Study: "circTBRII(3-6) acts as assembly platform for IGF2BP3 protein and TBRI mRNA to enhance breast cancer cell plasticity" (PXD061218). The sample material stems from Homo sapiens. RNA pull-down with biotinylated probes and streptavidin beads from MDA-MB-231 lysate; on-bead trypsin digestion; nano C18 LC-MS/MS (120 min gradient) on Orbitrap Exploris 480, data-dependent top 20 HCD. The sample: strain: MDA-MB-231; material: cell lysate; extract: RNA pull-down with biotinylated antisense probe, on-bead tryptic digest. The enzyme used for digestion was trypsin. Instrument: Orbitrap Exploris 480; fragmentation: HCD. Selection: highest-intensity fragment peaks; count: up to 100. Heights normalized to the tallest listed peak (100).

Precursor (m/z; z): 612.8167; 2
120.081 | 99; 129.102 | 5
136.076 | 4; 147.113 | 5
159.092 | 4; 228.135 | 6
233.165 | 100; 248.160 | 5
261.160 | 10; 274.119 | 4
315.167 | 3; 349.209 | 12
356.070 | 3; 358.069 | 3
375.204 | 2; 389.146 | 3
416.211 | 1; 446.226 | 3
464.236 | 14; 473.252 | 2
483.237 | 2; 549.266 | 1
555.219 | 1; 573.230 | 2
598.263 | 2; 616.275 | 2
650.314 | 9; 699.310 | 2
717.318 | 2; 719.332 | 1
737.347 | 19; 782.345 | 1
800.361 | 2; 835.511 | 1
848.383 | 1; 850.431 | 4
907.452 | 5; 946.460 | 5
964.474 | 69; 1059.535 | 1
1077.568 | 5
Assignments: 120.081 [F immonium]; 129.102 [y1-H2O]; 147.113 [y1]; 159.092 [W immonium]; 228.135 [int. IGG]; 233.165 [a2]; 248.160 [y2]; 261.160 [b2]; 274.119 [int. SW]; 315.167 [int. GGLS]; 349.209 [y3]; 375.204 [b4]; 389.146 [int. SWD]; 446.226 [y4-H2O]; 464.236 [y4]; 650.314 [y5]; 719.332 [y6-H2O]; 737.347 [y6]; 850.431 [y7]; 907.452 [y8]; 946.460 [y9-H2O]; 964.474 [y9]; 1077.568 [y10]
Matches:
1. FIGGLSWDTTK (confidence 99%)
Modifications: none
Chemical formula: C57H85N13O17
Calculated mass: 1223.6186 Da
Precursor error: +0.2 ppm
Explained intensity: 92%
Measured neutral mass: 1223.619 Da
Peptide ends: one end was not made by the enzyme